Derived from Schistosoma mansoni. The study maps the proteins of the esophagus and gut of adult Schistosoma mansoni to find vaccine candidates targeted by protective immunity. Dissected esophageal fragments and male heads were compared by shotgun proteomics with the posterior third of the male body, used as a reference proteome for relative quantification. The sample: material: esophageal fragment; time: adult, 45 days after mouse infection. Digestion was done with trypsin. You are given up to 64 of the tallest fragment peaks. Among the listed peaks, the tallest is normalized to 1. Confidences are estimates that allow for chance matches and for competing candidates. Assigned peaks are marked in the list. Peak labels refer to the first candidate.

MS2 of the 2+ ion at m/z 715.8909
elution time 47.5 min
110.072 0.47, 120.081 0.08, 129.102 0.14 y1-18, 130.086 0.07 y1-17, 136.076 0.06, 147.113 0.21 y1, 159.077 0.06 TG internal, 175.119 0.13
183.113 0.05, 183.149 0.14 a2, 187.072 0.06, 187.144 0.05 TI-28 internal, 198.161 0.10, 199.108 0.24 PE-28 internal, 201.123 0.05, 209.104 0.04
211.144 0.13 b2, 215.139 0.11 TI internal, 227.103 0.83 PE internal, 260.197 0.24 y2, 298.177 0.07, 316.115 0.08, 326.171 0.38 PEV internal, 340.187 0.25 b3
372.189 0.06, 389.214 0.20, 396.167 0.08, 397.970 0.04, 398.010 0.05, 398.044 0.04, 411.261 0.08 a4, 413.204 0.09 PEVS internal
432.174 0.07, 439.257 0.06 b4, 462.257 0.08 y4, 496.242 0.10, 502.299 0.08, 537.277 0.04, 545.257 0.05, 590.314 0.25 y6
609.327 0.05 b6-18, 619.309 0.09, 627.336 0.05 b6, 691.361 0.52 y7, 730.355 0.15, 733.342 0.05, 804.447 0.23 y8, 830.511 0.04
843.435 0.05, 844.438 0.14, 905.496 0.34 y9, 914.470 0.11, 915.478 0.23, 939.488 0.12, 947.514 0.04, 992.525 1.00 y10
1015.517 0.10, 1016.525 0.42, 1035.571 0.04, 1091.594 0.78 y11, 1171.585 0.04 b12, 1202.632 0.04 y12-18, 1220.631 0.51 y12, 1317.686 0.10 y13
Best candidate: IPEVSTITGASDIK [99%]
Mods: none; Elemental formula: C62H107N15O23; Share of listed intensity explained: 66%; Bond coverage: 11 of 13; From protein: Dynactin subunit 1 (A0A3Q0KPL2); Residues: 252-265; Protein's organism: Schistosoma mansoni; Measured neutral mass: 1429.767 Da; Order taken from the database: G9-A10, S11-D12
Probably co-isolated: EFHTALTSFGYR, charge 2, m/z 714.85; its peaks: y1 175.119; y6 730.355; y7 843.435; y8 914.470; y9 1015.517